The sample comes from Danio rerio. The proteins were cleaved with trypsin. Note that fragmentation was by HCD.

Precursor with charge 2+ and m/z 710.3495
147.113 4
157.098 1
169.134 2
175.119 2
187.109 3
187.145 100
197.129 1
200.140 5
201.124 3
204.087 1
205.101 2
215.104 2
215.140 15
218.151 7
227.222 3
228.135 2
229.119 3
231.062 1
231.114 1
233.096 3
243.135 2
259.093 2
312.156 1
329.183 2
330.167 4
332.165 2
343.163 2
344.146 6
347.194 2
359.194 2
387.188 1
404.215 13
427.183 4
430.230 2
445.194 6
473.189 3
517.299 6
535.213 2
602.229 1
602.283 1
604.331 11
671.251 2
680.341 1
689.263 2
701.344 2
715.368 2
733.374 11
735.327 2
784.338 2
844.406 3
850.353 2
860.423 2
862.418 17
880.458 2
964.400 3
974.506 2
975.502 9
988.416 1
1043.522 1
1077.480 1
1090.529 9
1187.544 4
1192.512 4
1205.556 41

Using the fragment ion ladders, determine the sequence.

From precursor m/z 710.3495 and charge 2+, the neutral mass comes to 1418.684 Da.

y series (read from the C-terminus; start 19.018, water plus a proton):
y1 147.113: +128.095 = K
y2 218.151: +71.038 = A
y3 347.194: +129.043 = E
y4 404.215: +57.021 = G
y5 517.299: +113.084 = L/I
y6 604.331: +87.032 = S
y7 733.374: +129.043 = E
y8 862.418: +129.044 = E
y9 975.502: +113.084 = L/I
y10 1090.529: +115.027 = D
y11 1205.556: +115.027 = D
Whole peptide (MH+) minus the last y ion: 214.14 = a gap that fits L/I + T (order open)

b ladder, read from the N-terminal end, beginning with a proton (1.007):
b2 215.140: +214.133 = a gap that fits L/I + T (order open)
b3 330.167: +115.027 = D
b4 445.194: +115.027 = D

Combined: <214.133>DDLEESLGEAK. These steps give only the mass of each gap. L stands for leucine or isoleucine, which have the same mass.

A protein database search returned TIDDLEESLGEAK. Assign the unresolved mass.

214.133 = TI (calculated 214.132)
Peptide mass: 1418.678 Da (calculated).

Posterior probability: 99%
Ion assignments: 147.113 y1; 187.145 a2; 197.129 b2-H2O; 200.140 y2-H2O; 201.124 y2-NH3; 215.140 b2; 218.151 y2; 229.119 internal ID; 231.062 internal DD; 243.135 internal LE; 259.093 internal EE; 312.156 b3-H2O; 329.183 y3-H2O; 330.167 b3; 344.146 internal IDD; 347.194 y3; 387.188 y4-NH3; 404.215 y4; 427.183 b4-H2O; 445.194 b4; 473.189 internal DDLE; 517.299 y5; 604.331 y6; 701.344 p-H2O++; 715.368 y7-H2O; 733.374 y7; 844.406 y8-H2O; 862.418 y8; 975.502 y9; 1090.529 y10; 1187.544 y11-H2O; 1205.556 y11